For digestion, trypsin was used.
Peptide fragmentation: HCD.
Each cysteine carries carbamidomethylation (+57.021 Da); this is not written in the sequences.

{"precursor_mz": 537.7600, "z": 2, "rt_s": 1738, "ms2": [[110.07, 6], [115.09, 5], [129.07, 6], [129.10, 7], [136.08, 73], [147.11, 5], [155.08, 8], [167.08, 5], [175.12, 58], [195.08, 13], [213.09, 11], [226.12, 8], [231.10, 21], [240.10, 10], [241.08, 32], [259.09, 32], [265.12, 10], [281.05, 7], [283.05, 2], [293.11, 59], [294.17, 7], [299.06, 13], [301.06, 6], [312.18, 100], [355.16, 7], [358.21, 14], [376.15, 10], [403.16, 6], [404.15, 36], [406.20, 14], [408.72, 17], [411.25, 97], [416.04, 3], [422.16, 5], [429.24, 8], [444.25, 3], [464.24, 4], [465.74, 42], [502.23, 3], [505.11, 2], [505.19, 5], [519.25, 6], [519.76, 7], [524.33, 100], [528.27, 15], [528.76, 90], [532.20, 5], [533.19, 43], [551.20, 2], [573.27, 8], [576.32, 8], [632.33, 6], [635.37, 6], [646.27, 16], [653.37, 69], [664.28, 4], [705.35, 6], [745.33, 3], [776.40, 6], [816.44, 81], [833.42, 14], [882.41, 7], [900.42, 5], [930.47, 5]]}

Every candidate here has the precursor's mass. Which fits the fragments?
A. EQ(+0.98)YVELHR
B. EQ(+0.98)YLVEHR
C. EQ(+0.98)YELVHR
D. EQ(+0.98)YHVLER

It's C: EQ(+0.98)YELVHR.

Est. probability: 90%
Interpreted peaks: 110.07: Imm-H; 136.08: Imm-Y; 175.12: y1; 231.10: a2; 241.08: b2-18; 259.09: b2; 265.12: internal-Q(+0.98)Y-28; 293.11: internal-Q(+0.98)Y; 294.17: y2-18; 312.18: y2; 404.15: b3-18; 406.20: internal-YEL; 408.72: y6^2; 411.25: y3; 422.16: b3; 464.24: y7-18^2; 524.33: y4; 528.76: precursor-18^2; 533.19: b4-18; 551.20: b4; 635.37: y5-18; 646.27: b5-18; 653.37: y5; 664.28: b5; 816.44: y6; 900.42: b7